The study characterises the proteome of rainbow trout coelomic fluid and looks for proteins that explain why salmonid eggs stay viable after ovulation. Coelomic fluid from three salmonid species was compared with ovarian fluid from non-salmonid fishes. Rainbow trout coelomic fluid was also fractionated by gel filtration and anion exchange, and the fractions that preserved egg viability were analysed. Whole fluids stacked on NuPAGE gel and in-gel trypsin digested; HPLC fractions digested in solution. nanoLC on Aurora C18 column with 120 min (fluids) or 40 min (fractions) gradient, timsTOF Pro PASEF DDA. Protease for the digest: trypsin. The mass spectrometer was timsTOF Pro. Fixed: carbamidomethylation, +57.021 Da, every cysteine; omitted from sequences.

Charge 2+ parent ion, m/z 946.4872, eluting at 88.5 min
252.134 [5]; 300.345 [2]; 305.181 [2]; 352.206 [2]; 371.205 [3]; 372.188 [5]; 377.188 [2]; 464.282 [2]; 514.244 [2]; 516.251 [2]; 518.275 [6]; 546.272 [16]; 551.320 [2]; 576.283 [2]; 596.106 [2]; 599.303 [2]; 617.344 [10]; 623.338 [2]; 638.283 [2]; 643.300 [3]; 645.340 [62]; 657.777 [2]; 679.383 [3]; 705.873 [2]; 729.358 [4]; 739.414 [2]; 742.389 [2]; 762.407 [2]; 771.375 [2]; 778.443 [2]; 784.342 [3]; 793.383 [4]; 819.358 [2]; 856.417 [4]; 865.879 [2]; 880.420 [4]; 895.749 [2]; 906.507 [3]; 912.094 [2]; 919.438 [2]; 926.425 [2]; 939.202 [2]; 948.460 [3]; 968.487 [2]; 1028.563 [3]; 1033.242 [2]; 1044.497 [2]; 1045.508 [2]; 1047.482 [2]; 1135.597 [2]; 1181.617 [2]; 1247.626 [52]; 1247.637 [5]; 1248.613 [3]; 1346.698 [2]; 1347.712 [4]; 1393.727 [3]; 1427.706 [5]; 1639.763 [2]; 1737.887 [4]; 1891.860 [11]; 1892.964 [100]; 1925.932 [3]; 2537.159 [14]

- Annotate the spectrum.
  {"252.134": "b3", "464.282": "y4", "518.275": "y9 2+", "546.272": "b5", "551.320": "y5", "617.344": "a6", "645.340": "b6", "679.383": "y6", "742.389": "b7", "778.443": "y7", "906.507": "y8", "1247.626": "y11", "1346.698": "y12", "1737.887": "y15"}

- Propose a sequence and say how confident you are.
  * GPPFFVPDEQVQSLFGK	secure, 98%